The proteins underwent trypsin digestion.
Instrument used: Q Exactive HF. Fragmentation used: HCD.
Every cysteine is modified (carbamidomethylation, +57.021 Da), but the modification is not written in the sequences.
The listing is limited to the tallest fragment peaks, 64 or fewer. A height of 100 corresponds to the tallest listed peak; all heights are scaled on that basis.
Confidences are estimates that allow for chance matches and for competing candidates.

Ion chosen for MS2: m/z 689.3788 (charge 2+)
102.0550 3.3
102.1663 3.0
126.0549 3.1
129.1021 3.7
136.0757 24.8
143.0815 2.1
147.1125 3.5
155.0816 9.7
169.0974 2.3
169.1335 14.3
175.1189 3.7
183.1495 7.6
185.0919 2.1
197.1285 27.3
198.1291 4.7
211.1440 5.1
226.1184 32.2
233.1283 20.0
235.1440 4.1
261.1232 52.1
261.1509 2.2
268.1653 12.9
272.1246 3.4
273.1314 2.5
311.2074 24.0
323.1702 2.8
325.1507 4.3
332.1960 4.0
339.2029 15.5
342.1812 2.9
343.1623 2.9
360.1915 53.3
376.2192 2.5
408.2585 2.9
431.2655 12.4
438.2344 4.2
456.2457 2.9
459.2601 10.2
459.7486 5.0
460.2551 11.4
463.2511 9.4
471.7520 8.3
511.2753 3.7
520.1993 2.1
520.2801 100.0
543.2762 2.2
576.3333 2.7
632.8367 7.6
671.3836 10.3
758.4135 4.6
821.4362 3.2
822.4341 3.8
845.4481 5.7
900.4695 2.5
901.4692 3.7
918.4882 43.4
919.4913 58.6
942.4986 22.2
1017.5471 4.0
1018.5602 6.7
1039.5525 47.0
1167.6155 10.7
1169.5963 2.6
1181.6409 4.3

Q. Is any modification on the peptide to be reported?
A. None to report.

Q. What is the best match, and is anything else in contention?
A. LPGAPPSSPGGALTR [0.99]

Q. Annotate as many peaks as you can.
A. 520.2801: y11^2, 1039.5525: y11, 226.1184: PGA internal, 311.2074: a4, 942.4986: y10, 339.2029: b4, 268.1653: b3, 1167.6155: y13, 671.3836: y7, 471.7520: y10^2, 632.8367: y14^2, 183.1495: a2, 845.4481: y9, 211.1440: b2, 758.4135: y8, 511.2753: y11-18^2, 175.1189: y1, 272.1246: PSS internal, 323.1702: PGAP internal
Likely also present: VPYVPGSTISTQK/2 at m/z 688.88, with 147.1125: y1, 197.1285: b2, 360.1915: b3, 376.2192: y3, 459.2601: b4, 463.2511: y4, 576.3333: y5, 821.4362: y8, 918.4882: y9